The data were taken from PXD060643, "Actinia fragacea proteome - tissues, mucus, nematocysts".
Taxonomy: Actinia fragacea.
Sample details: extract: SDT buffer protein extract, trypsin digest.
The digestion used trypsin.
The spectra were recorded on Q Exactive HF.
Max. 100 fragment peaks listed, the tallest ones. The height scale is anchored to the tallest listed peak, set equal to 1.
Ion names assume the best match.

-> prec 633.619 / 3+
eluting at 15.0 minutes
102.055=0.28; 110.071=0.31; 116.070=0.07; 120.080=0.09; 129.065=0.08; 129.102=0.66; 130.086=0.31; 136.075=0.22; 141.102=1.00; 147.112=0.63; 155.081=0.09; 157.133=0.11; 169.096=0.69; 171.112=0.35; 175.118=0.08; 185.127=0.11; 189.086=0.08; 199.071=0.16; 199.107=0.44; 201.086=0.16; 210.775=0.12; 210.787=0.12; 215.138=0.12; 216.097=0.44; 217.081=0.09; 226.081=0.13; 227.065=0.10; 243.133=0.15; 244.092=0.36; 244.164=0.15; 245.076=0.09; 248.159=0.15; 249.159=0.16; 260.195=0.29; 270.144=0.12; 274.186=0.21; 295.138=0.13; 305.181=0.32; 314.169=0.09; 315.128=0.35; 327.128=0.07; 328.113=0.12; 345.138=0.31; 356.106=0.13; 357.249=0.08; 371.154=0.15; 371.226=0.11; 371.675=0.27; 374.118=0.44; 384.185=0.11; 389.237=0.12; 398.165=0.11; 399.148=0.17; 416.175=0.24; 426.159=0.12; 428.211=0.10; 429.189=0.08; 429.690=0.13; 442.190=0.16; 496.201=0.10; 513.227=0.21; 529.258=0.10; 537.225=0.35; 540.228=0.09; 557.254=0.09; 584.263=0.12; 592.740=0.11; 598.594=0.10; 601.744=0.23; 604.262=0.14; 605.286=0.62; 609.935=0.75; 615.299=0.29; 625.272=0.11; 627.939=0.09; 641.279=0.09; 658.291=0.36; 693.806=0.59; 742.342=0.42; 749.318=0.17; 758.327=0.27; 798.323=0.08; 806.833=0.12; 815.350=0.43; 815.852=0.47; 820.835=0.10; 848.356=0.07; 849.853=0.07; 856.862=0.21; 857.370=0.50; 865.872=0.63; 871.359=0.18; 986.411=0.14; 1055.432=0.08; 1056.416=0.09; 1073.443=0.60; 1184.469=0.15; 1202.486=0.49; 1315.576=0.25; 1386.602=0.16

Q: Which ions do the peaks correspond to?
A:
  147.11 y1
  248.16 y2
  305.18 y3
  605.29 y6
  742.34 y7
  371.68 y7 2+
  857.37 y8
  429.19 y8 2+
  986.41 y9
  1073.44 y10
  537.23 y10 2+
  1202.49 y11
  601.74 y11 2+
  1315.58 y12
  658.29 y12 2+
  1386.60 y13
  693.81 y13 2+
  758.33 y14 2+
  815.35 y15 2+
  865.87 y16 2+
  609.94 y17 3+
  169.10 b2
  270.14 b3
  384.19 b4
  513.23 b5
  584.26 b6
  129.10 y1-H2O
  130.09 y1-NH3
  116.07 y2-NH3 2+
  1055.43 y10-H2O
  1056.42 y10-NH3
  1184.47 y11-H2O
  592.74 y11-H2O 2+
  749.32 y14-H2O 2+
  806.83 y15-NH3 2+
  856.86 y16-H2O 2+
  496.20 b5-NH3
  141.10 a2
  627.94 p-NH3 3+
  157.13 internal AL-CO
  171.11 internal PT-CO
  185.13 internal AL
  189.09 internal ES-CO
  199.07 internal ES-H2O
  199.11 internal PT
  201.09 internal EA
  215.14 internal LE-CO
  216.10 internal TN
  217.08 internal ES
  226.08 internal NE-H2O
  227.07 internal ED-H2O
  243.13 internal LE
  244.09 internal NE
  245.08 internal ED
  314.17 internal EAL
  315.13 internal NEA
  327.13 internal TNE-H2O
  345.14 internal TNE
  416.18 internal TNEA
  428.21 internal NEAL
  442.19 internal PTNE
  102.06 imm. E
  110.07 imm. H
  815.85 y15 2+ M+1

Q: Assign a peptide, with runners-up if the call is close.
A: APTNEALESEDHGNEGTK
Match confidence: near certain